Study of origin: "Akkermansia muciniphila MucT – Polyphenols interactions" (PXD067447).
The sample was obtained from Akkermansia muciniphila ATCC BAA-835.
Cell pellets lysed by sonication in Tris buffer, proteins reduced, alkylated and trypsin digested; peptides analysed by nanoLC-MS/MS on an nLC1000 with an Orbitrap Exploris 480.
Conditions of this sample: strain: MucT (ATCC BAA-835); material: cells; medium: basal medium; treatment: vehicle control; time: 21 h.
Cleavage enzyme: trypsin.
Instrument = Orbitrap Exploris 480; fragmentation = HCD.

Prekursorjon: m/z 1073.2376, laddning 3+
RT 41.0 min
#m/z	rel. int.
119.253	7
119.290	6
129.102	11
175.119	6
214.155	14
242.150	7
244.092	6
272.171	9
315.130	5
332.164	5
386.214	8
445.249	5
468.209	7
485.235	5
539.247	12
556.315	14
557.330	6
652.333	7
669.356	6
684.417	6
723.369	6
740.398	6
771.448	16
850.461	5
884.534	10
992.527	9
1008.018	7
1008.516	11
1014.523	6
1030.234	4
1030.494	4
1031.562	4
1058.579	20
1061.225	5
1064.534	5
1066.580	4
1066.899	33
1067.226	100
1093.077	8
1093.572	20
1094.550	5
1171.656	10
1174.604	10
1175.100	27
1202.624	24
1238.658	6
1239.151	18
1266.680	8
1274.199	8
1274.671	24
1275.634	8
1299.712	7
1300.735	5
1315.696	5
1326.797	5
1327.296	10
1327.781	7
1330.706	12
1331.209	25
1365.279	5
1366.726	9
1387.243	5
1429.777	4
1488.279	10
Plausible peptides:
1. TVMLLQKPTEGRIFLEGEELTALSASEVR (0.60)
Observed mass: 3216.691 Da
Matched peaks:
1067.226 → prec-H2O(3+)
1331.209 → y(24)(2+) M+1
1202.624 → y(22)(2+)
1330.706 → y(24)(2+)
1266.680 → y(23)(2+)
669.356 → b(6)-NH3
175.119 → y(1)
332.164 → b(3)
1387.243 → y(25)(2+)
445.249 → b(4)